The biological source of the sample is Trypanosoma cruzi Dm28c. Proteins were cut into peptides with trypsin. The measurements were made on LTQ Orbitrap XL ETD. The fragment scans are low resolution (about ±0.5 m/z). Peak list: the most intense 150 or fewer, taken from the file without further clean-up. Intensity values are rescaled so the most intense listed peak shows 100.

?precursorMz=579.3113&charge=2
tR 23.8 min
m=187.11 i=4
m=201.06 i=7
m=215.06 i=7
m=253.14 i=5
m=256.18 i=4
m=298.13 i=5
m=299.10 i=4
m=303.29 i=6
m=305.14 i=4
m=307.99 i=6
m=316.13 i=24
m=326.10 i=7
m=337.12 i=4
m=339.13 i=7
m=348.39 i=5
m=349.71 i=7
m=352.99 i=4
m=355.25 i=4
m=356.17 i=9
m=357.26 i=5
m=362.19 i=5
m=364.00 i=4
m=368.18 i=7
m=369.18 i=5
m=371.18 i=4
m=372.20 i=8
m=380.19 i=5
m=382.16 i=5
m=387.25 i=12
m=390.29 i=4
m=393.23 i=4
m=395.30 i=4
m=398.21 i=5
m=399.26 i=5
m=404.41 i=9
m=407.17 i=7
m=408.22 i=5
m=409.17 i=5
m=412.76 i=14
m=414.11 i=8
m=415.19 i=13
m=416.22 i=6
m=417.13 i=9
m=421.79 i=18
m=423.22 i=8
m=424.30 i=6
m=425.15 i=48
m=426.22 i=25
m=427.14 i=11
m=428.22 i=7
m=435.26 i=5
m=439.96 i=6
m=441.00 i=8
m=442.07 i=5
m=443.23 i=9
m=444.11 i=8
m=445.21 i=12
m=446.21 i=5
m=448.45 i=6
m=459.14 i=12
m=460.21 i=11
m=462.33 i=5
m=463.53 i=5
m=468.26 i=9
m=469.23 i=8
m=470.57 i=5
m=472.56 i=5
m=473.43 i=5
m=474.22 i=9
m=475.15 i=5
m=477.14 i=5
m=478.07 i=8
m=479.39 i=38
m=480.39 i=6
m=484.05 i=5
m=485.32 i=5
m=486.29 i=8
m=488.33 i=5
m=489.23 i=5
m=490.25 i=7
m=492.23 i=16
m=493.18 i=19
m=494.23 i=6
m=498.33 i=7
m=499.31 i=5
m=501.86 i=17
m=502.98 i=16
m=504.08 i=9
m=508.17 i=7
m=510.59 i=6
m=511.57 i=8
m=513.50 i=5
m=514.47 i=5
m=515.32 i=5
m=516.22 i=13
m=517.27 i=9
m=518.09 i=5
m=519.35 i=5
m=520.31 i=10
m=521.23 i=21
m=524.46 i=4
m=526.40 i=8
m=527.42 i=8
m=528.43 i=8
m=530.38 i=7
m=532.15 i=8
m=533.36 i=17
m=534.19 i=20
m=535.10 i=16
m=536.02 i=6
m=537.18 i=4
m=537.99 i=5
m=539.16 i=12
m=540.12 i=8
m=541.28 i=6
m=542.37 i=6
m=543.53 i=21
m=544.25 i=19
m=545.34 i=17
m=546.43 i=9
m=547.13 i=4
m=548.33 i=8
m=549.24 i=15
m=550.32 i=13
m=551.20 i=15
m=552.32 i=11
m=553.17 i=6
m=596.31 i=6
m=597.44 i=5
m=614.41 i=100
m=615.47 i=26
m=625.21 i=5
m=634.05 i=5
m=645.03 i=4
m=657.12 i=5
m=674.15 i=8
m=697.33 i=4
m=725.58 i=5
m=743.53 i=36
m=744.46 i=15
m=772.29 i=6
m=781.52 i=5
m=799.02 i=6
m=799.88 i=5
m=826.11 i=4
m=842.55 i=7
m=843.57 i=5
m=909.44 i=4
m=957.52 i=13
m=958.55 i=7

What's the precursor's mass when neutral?
1156.608 Da, where the mass equals 2 times (m/z − 1.00728).

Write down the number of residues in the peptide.
10 residues long.

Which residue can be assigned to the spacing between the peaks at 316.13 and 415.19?
Observed difference: 99.06. Matching residue: valine (V). Residue mass: 99.07.

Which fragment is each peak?
303.29	y2 +KR
614.41	y5 +PTL
743.53	y6 +E
842.55	y7 +V
421.79	y7^2
957.52	y8 +D
479.39	y8^2
201.06	b2 +AE
316.13	b3 +D
415.19	b4 +V
544.25	b5 +E
298.13	b3-H2O
387.25	a4
615.47	y5+i
744.46	y6+i
958.55	y8+i

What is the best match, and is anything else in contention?
AEDVEPTLKR, probability 0.99